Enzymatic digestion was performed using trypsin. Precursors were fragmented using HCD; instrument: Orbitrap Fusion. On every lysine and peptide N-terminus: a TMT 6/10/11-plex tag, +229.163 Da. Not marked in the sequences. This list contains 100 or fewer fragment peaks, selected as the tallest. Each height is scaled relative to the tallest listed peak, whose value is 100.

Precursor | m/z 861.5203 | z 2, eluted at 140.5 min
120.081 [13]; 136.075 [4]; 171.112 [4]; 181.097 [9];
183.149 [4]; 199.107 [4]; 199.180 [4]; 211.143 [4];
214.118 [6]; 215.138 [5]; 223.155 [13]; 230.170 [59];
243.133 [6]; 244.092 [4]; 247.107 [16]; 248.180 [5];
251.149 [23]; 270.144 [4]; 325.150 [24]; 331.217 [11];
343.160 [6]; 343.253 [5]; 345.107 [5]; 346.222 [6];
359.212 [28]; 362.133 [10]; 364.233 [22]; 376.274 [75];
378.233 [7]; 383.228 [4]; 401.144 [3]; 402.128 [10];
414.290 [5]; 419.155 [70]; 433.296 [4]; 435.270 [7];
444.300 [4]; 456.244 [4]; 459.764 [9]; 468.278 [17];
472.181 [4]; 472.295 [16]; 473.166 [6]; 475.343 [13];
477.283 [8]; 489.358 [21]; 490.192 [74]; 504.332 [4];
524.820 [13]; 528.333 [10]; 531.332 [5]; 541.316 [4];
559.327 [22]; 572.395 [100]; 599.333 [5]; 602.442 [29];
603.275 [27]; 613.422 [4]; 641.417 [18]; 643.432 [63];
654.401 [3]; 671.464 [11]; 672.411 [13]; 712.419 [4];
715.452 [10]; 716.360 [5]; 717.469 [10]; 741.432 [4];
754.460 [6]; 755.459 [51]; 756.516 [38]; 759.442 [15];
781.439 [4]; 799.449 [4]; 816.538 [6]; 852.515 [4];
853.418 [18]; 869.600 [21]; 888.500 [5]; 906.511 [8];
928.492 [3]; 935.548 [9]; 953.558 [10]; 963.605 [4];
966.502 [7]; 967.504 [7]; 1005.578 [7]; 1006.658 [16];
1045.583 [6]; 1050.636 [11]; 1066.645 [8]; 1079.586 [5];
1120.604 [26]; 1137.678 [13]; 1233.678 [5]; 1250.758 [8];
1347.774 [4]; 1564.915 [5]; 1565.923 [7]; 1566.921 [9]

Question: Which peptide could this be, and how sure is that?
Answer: ELSLSFVDILK [fairly high, 90%]

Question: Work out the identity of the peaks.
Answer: F immonium = 120.08 | tag ion = 230.17 | a1 = 331.22 | b1 = 359.21 | y1 = 376.27 | a2 = 444.30 | b2 = 472.30 | y2 = 489.36 | a3 = 531.33 | b3-H2O = 541.32 | b3 = 559.33 | y3 = 602.44 | b4-H2O = 654.40 | b4 = 672.41 | y4 = 717.47 | b5-H2O = 741.43 | b5 = 759.44 | y5 = 816.54 | p-H2O 2+ = 852.52 | b6-H2O = 888.50 | b6 = 906.51 | y6 = 963.61 | b7 = 1005.58 | y7 = 1050.64 | b8 = 1120.60 | b9 = 1233.68 | y9 = 1250.76

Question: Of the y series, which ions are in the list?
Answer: y1, y2, y3, y4, y5, y6, y7 and y9.